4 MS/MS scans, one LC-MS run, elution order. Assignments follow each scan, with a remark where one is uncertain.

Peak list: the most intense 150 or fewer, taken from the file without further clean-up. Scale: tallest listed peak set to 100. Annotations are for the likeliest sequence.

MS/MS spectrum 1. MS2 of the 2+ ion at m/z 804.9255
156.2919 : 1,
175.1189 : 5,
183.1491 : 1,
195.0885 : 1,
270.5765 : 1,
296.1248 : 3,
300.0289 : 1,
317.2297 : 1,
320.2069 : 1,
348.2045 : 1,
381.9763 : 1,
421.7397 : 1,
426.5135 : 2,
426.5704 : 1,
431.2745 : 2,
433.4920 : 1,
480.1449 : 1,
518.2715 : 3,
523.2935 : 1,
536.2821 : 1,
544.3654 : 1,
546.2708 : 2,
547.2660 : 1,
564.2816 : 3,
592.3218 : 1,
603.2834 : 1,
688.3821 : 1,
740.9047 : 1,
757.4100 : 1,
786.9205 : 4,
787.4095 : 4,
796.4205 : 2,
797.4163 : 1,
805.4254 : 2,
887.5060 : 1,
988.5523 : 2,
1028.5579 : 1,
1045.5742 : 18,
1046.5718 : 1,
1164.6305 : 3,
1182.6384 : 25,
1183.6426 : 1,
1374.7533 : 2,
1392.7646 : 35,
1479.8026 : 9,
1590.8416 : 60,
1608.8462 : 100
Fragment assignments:
175.1189: y(1)
296.1248: b(3)-H2O
317.2297: y(2)
348.2045: internal-PLH
431.2745: y(3)
523.2935: y(9)²⁺
536.2821: a(5)
546.2708: b(5)-H2O
564.2816: b(5)
603.2834: b(6)-H2O
688.3821: y(12)-NH3²⁺
796.4205: precursor-NH3²⁺
887.5060: y(7)
988.5523: y(8)
1028.5579: y(9)-NH3
1045.5742: y(9)
1046.5718: y(9) isotope
1164.6305: y(10)-H2O
1182.6384: y(10)
1183.6426: y(10) isotope
1374.7533: y(12)-H2O
1392.7646: y(12)
1479.8026: y(13)
1608.8462: precursor
Call: ESPLHGTQNTINK[Methyl]R (prob. 85%)
Molecular formula: C67H113N23O23
Precursor mass error: -0.9 ppm
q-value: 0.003
Order not fixed by the main ion series: P3-L4, Q8-I11

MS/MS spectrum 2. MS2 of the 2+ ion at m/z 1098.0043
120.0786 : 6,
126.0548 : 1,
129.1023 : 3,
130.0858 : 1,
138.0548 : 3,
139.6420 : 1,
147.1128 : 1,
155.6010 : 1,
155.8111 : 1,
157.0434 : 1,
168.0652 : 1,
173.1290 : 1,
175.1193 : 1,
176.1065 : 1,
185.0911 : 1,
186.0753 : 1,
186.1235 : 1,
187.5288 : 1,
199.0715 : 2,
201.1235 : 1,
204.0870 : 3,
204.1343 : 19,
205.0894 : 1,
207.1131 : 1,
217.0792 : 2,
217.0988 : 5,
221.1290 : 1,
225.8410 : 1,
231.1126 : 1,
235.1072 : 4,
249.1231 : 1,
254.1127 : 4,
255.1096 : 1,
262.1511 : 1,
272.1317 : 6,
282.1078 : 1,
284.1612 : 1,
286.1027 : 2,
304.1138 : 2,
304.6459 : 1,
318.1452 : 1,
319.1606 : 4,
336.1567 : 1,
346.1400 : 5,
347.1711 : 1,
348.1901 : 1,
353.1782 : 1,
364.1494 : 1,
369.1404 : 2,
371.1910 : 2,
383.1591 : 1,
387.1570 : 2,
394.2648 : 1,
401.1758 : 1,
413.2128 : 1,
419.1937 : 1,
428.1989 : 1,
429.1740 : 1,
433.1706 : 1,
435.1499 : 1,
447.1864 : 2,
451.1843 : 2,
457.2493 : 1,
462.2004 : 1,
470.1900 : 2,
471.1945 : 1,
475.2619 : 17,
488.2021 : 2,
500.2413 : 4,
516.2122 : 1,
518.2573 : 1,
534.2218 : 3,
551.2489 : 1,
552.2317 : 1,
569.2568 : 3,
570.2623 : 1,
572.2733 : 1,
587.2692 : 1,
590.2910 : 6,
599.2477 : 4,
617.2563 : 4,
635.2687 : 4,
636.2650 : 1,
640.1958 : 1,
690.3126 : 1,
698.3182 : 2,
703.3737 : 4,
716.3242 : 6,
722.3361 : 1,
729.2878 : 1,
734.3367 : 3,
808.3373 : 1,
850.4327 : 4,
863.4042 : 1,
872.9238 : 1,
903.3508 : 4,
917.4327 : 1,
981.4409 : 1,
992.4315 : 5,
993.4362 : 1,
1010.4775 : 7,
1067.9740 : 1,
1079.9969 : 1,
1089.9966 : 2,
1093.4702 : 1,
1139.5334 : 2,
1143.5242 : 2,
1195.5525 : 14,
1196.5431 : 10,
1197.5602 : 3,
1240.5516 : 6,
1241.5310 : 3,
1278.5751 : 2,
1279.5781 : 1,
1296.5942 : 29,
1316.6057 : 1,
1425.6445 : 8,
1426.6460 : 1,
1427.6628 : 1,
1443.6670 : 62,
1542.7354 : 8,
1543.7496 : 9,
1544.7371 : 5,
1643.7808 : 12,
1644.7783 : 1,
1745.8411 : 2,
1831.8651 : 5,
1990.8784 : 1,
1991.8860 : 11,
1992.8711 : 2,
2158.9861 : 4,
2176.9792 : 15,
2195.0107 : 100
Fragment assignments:
120.0786: Imm-F
129.1023: y(1)-H2O
130.0858: y(1)-NH3
147.1128: y(1)
173.1290: internal-TV-CO
186.1235: y(2)-H2O
201.1235: internal-TV
204.1343: y(2)
207.1131: a(2)
217.0988: b(2)-H2O
221.1290: internal-FT-CO
231.1126: internal-FT-H2O
235.1072: b(2)
249.1231: internal-FT
286.1027: internal-SES-H2O
304.1138: internal-SES
319.1606: y(3)
336.1567: a(3)
346.1400: b(3)-H2O
348.1901: internal-TVF
364.1494: b(3)
433.1706: b(4)-H2O
451.1843: b(4)
457.2493: y(4)-H2O
475.2619: y(4)
534.2218: b(5)-H2O
552.2317: b(5)
572.2733: y(5)-H2O
590.2910: y(5)
635.2687: b(6)-H2O
703.3737: y(6)
722.3361: y(12)²⁺
734.3367: b(7)-H2O
850.4327: y(7)
872.9238: y(15)²⁺
1010.4775: y(8)
1195.5525: y(10)
1278.5751: y(11)-H2O
1279.5781: y(11)-H2O isotope
1296.5942: y(11)
1425.6445: y(12)-H2O
1426.6460: y(12)-H2O isotope
1443.6670: y(12)
1542.7354: y(13)
1543.7496: y(13) isotope
1643.7808: y(14)
1644.7783: y(14) isotope
1831.8651: y(16)
1991.8860: b(17)
2195.0107: precursor
Call: FSESTTVFTGQC[Carbamidomethyl]FIDRN[Deamidated]GK (prob. 99%)
Molecular formula: C95H143N25O33S
Precursor mass error: -2.7 ppm
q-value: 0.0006
Order not fixed by the main ion series: F1-S2, G10-Q11

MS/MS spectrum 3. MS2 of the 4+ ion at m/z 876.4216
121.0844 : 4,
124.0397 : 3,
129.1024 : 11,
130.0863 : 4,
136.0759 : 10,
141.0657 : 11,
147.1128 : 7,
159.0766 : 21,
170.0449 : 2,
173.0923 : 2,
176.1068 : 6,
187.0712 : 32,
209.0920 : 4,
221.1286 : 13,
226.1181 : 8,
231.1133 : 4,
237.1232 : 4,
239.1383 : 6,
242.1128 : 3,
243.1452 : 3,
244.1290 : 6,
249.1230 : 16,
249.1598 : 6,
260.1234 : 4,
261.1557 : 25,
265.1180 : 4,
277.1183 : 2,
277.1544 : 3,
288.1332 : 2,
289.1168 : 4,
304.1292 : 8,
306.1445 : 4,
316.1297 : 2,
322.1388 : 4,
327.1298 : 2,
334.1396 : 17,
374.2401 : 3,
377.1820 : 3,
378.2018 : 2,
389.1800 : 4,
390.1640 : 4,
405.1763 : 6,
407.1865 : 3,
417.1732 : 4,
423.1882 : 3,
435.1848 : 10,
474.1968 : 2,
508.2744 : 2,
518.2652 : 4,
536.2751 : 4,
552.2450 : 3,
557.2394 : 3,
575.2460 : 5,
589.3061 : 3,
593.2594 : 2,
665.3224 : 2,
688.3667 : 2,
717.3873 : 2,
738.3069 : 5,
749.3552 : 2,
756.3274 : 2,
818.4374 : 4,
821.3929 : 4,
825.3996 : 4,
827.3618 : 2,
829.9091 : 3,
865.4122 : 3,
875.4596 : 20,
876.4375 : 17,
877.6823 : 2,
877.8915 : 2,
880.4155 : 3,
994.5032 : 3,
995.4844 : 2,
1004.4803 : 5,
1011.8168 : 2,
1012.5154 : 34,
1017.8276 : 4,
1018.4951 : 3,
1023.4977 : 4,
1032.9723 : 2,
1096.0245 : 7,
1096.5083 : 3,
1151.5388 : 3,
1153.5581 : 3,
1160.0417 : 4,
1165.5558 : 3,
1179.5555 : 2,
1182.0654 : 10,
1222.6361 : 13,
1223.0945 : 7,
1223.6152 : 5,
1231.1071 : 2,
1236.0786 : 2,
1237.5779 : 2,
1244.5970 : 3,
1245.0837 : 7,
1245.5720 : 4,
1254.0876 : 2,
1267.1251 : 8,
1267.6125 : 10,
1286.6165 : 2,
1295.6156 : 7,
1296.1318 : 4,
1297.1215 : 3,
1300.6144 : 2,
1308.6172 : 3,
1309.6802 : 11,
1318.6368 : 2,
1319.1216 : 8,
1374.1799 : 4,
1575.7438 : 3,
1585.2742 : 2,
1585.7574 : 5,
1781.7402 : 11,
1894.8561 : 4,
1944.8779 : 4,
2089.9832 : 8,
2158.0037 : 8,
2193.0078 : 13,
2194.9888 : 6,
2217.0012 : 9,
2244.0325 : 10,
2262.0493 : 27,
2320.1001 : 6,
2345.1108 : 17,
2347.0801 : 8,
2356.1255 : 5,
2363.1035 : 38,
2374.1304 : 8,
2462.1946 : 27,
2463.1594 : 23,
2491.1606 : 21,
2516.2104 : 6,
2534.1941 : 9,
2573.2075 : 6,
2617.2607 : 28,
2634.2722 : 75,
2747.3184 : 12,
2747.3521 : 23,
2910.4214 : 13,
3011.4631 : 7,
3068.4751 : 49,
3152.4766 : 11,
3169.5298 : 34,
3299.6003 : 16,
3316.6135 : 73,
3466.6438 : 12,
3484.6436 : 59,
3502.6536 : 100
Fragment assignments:
129.1024: y(1)-H2O
130.0863: y(1)-NH3
136.0759: Imm-Y
147.1128: y(1)
159.0766: a(2)
173.0923: internal-TA
187.0712: b(2)
221.1286: internal-FT-CO
231.1133: internal-FT-H2O
237.1232: internal-TY-CO
242.1128: internal-TGT-H2O
243.1452: y(2)-H2O
244.1290: y(2)-NH3
249.1230: internal-FT
249.1598: internal-YI-CO
260.1234: internal-TGT
261.1557: y(2)
265.1180: internal-TY
277.1183: internal-EF
277.1544: internal-YI
304.1292: internal-GTY-H2O
306.1445: a(3)
316.1297: b(3)-H2O
322.1388: internal-GTY
334.1396: b(3)
374.2401: y(3)
378.2018: internal-TYI
417.1732: b(4)-H2O
423.1882: internal-TGTY
435.1848: b(4)
474.1968: b(5)-H2O
575.2460: b(6)-H2O
593.2594: b(6)
717.3873: y(6)
738.3069: b(7)-H2O
756.3274: b(7)
818.4374: y(7)
821.3929: y(22)³⁺
829.9091: y(30)⁴⁺
994.5032: y(9)-H2O
995.4844: y(9)-NH3
1004.4803: y(27)³⁺
1012.5154: y(9)
1023.4977: y(28)³⁺
1032.9723: b(19)²⁺
1096.0245: y(19)²⁺
1182.0654: y(21)²⁺
1222.6361: y(11)
1223.0945: y(22)-NH3²⁺
1237.5779: b(23)-NH3²⁺
1267.1251: y(23)²⁺
1308.6172: y(24)-H2O²⁺
1309.6802: y(12)
1374.1799: y(25)²⁺
1585.2742: y(29)²⁺
2089.9832: y(18)
2244.0325: y(20)-H2O
2262.0493: y(20)
2345.1108: y(21)-H2O
2363.1035: y(21)
2462.1946: y(22)
2463.1594: a(23)
2491.1606: b(23)
2516.2104: y(23)-NH3
2617.2607: y(24)-NH3
2634.2722: y(24)
2747.3521: y(25)
2910.4214: y(26)
3011.4631: y(27)
3068.4751: y(28)
3152.4766: y(29)-NH3
3169.5298: y(29)
3299.6003: y(30)-NH3
3316.6135: y(30)
3502.6536: precursor
Call: GEFTGTYITAVTATS[Phospho]NEIKESPLHGTQNTINK (prob. 65%); or GEFTGTYITAVTAT[Phospho]SNEIKESPLHGTQNTINK (prob. 15%); or GEFTGTYITAVTATSNEIKES[Phospho]PLHGTQNTINK (prob. 10%)
Same sequence; the site is what is uncertain.

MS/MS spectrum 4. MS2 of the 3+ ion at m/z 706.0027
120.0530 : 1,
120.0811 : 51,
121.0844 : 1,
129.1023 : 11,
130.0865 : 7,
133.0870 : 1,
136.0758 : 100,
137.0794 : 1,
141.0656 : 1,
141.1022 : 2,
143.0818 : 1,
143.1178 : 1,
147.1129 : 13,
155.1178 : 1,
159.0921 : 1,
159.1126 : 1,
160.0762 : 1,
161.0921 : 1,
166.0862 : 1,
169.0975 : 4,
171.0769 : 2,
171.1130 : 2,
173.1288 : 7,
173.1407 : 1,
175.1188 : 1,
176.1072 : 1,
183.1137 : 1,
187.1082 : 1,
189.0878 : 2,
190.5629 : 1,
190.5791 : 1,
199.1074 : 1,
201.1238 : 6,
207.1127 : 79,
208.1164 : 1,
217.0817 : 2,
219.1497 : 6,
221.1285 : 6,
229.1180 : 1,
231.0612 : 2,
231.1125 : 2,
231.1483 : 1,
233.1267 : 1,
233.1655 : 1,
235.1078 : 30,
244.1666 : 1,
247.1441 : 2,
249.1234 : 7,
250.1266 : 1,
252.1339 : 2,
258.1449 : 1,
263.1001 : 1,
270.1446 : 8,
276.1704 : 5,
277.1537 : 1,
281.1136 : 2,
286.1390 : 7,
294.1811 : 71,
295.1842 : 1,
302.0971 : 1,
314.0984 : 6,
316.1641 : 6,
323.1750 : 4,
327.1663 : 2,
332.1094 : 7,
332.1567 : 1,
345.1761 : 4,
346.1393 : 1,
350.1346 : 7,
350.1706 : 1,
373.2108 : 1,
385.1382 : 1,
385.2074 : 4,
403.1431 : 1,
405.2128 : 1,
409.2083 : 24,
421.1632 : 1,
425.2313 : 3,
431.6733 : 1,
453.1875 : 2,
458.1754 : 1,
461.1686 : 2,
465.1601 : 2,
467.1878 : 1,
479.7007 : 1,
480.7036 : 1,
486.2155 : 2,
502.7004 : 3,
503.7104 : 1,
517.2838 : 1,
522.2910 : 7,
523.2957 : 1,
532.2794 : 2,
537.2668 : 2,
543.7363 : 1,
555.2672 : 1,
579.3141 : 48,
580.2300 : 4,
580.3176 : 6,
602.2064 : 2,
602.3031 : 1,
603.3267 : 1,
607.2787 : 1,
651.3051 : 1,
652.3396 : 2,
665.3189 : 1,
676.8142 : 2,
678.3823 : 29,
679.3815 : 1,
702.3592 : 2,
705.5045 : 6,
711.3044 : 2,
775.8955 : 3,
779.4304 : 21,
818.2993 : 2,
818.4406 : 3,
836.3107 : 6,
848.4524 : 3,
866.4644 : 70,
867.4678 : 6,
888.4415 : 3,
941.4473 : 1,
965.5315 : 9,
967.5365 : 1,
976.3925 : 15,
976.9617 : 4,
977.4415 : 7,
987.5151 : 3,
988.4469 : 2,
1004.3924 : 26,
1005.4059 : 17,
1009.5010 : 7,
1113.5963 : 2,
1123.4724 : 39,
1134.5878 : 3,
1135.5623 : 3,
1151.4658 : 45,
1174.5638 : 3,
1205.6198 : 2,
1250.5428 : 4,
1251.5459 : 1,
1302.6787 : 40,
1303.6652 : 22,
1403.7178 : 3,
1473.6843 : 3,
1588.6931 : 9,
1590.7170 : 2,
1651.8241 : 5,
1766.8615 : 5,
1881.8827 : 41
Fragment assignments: no ion series assigned
Call: unknown

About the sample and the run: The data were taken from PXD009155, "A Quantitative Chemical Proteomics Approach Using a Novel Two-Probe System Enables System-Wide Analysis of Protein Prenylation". Organisms in this study: Homo sapiens and Mus musculus. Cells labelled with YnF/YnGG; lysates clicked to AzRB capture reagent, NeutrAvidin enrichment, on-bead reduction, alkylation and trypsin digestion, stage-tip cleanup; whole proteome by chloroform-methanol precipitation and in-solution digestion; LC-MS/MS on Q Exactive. Proteolytic enzyme: trypsin. The peptides were measured on Q Exactive.